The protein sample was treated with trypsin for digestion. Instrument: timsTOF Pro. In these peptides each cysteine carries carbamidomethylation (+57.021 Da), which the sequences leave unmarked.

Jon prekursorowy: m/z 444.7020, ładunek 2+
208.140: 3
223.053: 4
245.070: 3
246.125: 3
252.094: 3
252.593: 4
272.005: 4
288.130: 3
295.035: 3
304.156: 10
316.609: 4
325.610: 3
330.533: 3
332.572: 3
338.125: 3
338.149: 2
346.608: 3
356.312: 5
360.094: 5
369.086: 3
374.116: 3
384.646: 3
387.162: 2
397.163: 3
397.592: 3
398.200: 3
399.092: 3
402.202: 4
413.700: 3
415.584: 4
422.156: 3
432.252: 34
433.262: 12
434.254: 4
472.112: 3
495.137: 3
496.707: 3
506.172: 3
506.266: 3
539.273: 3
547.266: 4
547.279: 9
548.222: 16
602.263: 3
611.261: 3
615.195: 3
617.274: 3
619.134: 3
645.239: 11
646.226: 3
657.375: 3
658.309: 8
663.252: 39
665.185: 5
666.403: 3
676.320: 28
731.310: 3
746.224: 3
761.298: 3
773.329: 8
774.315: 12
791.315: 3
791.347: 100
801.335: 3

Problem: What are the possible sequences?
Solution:
* PDEDERK (strong)

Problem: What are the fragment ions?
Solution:
y6: 791.347
y3: 432.252
y5: 676.320
y6-NH3: 774.315
y4: 547.279
y5-H2O: 658.309
y6-H2O: 773.329
int EDE: 374.116